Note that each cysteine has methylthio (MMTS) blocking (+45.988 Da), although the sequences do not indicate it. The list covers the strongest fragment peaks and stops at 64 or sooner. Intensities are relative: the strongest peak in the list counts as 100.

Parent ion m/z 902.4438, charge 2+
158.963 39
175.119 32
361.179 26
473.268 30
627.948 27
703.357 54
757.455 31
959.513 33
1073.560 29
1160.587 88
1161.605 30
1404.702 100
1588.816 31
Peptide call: NTPSPFSNSDGLLLGER [99%]
Modifications: none; Chemical formula: C77H122N22O28; Precursor mass error: -3.8 ppm; Matched intensity: 67%; Backbone bonds with an ion: 8 of 16; Residues the ladder does not order: N1-T2, P3-S4, P5-F6, S9-D10, G11-L14, G15-E16
Ions assigned: y1 at 175.119, y3 at 361.179, y7 at 757.455, y9 at 959.513, y10 at 1073.560, y11 at 1160.587, y13 at 1404.702, y15 at 1588.816

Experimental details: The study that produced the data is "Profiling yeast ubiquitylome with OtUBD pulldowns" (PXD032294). Species of origin: Saccharomyces cerevisiae. The sample: material: whole cell lysate, affinity pulldown eluate; medium: YPD; time: mid-exponential phase. The enzyme used for digestion was trypsin. Tandem mass spectra were obtained on Q Exactive.